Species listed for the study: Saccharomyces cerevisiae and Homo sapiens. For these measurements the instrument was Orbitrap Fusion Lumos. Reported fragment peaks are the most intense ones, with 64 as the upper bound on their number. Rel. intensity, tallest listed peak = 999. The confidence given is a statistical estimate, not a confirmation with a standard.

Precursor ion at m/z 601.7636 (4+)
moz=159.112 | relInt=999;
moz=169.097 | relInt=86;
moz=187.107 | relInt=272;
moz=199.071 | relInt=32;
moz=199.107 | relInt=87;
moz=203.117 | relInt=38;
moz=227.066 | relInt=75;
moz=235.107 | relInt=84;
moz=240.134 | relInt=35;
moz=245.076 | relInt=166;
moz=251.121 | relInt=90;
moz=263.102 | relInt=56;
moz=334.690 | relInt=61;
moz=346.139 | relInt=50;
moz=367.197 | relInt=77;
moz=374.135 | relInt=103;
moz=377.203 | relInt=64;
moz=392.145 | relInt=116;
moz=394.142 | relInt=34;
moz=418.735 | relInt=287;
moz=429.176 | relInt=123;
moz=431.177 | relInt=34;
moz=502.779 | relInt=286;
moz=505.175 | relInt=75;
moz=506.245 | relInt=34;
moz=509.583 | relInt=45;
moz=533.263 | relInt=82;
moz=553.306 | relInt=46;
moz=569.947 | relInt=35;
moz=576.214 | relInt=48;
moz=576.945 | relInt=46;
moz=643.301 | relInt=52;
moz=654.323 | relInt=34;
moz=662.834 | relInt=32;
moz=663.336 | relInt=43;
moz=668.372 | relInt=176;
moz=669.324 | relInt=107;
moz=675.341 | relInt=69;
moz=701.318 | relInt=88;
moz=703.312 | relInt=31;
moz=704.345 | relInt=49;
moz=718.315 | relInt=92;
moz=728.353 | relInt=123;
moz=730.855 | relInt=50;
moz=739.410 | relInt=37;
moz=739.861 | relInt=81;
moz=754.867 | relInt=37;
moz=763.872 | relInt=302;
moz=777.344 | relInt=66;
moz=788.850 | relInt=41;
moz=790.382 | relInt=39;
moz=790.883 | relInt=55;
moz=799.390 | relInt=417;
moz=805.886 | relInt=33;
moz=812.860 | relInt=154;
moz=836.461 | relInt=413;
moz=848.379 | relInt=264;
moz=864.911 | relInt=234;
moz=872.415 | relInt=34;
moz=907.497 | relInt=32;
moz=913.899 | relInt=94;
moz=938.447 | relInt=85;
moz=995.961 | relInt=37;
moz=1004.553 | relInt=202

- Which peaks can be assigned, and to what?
  159.112 [a(2)], 169.097 [b(2)-H2O], 187.107 [b(2)], 227.066 [internal ED-H2O], 235.107 [internal DF-CO], 245.076 [internal ED], 263.102 [internal DF], 374.135 [internal EDF-H2O], 377.203 [y(3)], 392.145 [internal EDF], 394.142 [internal DFM], 431.177 [b(4)], 506.245 [y(4)], 643.301 [y(5)], 662.834 [y(11)-H3PO4²⁺], 663.336 [y(11)-H3PO4²⁺ M+1], 703.312 [y(11)-NH3²⁺], 728.353 [y(12)-H3PO4²⁺], 763.872 [y(13)-H3PO4²⁺], 777.344 [y(12)²⁺], 799.390 [y(14)-H3PO4²⁺], 812.860 [y(13)²⁺], 848.379 [y(14)²⁺], 864.911 [y(15)-H3PO4²⁺], 872.415 [y(7)], 913.899 [y(15)²⁺], 938.447 [y(16)-H3PO4²⁺], 995.961 [y(17)-H3PO4²⁺]

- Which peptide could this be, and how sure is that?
  SVEDFMAAMQRVS[Phospho]TQHEKET (prob. 0.90) or SVEDFMAAMQRVST[Phospho]QHEKET (prob. 0.10)

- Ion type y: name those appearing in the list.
  y3, y4, y5, y7, y12, y13, y14 and y15.